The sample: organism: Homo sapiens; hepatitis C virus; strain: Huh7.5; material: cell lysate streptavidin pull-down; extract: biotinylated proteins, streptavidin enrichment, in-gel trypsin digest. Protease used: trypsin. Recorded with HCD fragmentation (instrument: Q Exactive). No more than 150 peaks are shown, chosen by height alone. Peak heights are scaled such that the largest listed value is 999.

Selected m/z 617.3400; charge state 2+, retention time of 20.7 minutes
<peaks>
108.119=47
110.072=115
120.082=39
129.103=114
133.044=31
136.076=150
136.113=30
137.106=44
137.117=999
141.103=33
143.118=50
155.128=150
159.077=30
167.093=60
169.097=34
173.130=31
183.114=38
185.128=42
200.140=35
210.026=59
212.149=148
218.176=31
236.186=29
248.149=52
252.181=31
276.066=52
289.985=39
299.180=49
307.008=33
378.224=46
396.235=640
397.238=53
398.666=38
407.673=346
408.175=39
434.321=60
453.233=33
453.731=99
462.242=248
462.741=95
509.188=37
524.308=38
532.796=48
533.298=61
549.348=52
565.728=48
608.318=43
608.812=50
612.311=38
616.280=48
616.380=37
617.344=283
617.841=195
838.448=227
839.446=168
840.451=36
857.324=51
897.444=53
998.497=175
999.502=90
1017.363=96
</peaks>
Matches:
#1 K[Label:13C(6)15N(2)]VTGEVTDPSGK[Label:13C(6)15N(2)] (99%)
Theoretical neutral mass: 1232.6583 Da
Mass error: +5.8 ppm
Intensity explained: 48%
Annotation: 137.117 y1-H2O+ | 155.128 y1+ | 212.149 y2+ | 218.176 b2-H2O+ | 236.186 b2+ | 299.180 y3+ | 378.224 y4-H2O+ | 396.235 y4+ | 397.238 y4+ M+1 | 612.311 y6+ | 838.448 b8+ | 839.446 b8+ M+1 | 840.451 b8+ M+2 | 897.444 y9+ | 998.497 y10+ | 999.502 y10+ M+1